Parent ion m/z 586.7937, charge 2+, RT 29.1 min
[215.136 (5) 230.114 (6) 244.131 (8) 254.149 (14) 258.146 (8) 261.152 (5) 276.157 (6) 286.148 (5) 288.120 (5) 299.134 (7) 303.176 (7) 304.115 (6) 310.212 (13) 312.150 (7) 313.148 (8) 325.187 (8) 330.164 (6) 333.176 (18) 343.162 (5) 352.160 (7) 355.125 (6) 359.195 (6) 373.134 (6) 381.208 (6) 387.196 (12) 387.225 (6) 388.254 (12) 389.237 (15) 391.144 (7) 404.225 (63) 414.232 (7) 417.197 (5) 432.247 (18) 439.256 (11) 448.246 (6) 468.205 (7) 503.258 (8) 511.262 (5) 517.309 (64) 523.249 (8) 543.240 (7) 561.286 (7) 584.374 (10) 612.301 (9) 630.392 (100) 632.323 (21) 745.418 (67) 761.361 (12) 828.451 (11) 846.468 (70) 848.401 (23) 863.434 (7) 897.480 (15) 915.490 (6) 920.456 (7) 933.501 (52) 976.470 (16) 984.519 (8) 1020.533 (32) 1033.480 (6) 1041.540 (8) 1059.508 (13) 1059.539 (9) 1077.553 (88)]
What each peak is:
848.401: y(8)
632.323: y(6)
333.176: y(3)
432.247: y(4)
976.470: y(10)
254.149: b(3)
761.361: y(7)
612.301: b(7)
258.146: y(2)-H2O
325.187: b(4)
523.249: b(6)-H2O
414.232: y(4)-H2O
561.286: y(5)
276.157: y(2)
1033.480: y(11)
Call: (+26.02)-IGGASEAEVGEK
Probability correct: 85%
Alternative assignments: none found
Calculated mass: 1171.5721 Da | Error: +0.7 ppm | Bond coverage: 10 of 11 | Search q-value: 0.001 | Precursor neutral mass: 1171.573 Da | Residues whose order the peaks leave open: E11-K12

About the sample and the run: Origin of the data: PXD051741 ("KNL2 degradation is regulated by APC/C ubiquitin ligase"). The sample derives from Arabidopsis thaliana. Experimental condition: extract: IgG bead affinity purification, in-gel tryptic digest. Digestion: trypsin. Tandem mass spectra were obtained on maXis.